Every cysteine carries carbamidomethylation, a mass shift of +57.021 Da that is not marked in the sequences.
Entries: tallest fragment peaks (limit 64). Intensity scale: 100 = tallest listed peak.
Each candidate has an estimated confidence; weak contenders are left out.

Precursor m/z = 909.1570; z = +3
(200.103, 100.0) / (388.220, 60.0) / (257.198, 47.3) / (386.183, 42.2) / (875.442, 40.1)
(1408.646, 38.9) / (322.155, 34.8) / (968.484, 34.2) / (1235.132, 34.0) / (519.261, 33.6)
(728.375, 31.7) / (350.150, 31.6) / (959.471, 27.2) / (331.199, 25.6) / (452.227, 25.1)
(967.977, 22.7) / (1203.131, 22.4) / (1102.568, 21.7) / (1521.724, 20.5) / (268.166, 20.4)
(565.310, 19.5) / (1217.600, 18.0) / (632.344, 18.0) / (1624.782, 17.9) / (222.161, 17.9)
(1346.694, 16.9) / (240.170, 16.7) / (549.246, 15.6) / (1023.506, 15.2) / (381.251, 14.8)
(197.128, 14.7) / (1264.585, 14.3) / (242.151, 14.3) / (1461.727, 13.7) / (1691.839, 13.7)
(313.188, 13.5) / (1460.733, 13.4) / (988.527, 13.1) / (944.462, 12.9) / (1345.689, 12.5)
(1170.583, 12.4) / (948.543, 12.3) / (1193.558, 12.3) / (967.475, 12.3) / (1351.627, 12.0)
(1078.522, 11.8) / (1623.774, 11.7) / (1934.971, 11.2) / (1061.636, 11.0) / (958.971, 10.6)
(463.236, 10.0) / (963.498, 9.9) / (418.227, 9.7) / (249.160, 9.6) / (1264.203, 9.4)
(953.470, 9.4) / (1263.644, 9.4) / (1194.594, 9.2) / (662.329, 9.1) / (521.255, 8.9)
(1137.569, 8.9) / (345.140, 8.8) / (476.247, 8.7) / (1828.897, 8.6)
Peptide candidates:
1) KKPVALLM[Oxidation]HGLLGSADDW[Dioxidation]LLMGPSK, 85%
Modifications: oxidation on M8 and dioxidation on W18
Molecular formula: C122H201N31O35S2
Precursor error: +5.5 ppm
Intensity explained: 35%
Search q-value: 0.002
Protein's organism: Bombyx mori
Neutral mass: 2724.449 Da
Assignments:
mz,ion
331.199,y3
388.220,y4
519.261,y5
632.344,y6
963.498,y8
1078.522,y9
1193.558,y10
1264.585,y11
1351.627,y12
1408.646,y13
1521.724,y14
1691.839,y16
1828.897,y17
1235.132,y23(2+)
257.198,b2
313.188,y3-18
1203.131,y23-64(2+)
240.170,b2-17
268.166,int(PVA)
381.251,int(PVAL)

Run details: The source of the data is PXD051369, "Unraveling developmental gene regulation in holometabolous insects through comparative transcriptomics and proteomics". In terms of species, the sample is from Bombyx mori. The sample: material: whole animal; time: egg, freshly laid (white); stage: egg. Peptides were generated by digestion with trypsin. Fragmentation by HCD; spectra measured on Orbitrap Exploris 480.